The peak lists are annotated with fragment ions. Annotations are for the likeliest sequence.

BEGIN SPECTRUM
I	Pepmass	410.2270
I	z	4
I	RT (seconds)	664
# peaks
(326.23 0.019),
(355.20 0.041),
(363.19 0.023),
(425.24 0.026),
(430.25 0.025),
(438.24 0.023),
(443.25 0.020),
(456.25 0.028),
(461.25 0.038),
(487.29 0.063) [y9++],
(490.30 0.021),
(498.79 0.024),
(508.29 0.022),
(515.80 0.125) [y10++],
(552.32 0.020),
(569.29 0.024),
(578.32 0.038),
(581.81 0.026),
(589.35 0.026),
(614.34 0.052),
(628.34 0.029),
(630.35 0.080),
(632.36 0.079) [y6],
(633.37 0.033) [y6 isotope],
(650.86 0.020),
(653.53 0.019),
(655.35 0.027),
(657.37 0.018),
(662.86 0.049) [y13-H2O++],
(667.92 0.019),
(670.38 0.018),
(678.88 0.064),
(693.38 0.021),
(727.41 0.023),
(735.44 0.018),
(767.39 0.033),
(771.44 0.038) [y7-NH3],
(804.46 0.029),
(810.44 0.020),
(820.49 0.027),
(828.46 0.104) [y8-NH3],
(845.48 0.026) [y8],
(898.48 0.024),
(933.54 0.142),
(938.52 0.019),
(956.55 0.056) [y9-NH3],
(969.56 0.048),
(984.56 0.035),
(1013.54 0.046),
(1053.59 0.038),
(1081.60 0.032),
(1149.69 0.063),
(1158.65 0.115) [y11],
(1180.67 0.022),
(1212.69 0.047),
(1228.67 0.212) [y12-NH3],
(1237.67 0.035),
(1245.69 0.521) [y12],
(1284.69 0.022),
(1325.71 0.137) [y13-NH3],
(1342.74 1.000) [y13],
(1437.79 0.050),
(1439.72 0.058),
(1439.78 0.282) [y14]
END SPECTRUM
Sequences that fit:
#1 TPPPSQGKGRGLSLSR - 0.99
Error: -13.4 ppm
Bond coverage: 8 of 15
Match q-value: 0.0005
Precursor neutral mass: 1636.879 Da

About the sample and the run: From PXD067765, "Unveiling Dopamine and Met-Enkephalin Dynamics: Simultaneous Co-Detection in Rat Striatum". Sample from Rattus norvegicus. The sample: material: striatal slice releasate; extract: C18 microbead capture. The peptides were analyzed without enzymatic digestion. The mass spectrometer was timsTOF Pro 2.